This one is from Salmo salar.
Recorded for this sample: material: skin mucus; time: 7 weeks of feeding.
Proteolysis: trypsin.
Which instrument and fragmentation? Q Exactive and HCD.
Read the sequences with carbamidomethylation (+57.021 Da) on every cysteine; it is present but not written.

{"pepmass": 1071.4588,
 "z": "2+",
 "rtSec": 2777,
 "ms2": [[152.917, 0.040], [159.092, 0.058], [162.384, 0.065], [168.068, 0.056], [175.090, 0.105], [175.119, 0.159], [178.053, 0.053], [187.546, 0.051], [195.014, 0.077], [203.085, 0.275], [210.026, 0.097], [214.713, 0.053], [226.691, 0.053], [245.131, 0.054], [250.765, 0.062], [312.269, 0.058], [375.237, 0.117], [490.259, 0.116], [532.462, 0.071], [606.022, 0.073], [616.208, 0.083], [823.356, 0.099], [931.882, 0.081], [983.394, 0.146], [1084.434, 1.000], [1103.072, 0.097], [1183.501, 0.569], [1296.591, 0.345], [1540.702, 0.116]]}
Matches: {"MAVDDADQLVTCSMDDTVR": "99%"}
Mods: only the fixed ones
Formula: C84H140N24O35S3
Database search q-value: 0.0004
Protein's organism: Salmo salar
Observed mass: 2140.903 Da
Order not shown by the fragments: M1-A2, V3-Q8, S13-D15, T17-V18
Assignments: 175.09 = a2; 175.12 = y1; 203.09 = b2; 375.24 = y3; 490.26 = y4; 823.36 = y7; 983.39 = y8; 1084.43 = y9; 1183.50 = y10; 1296.59 = y11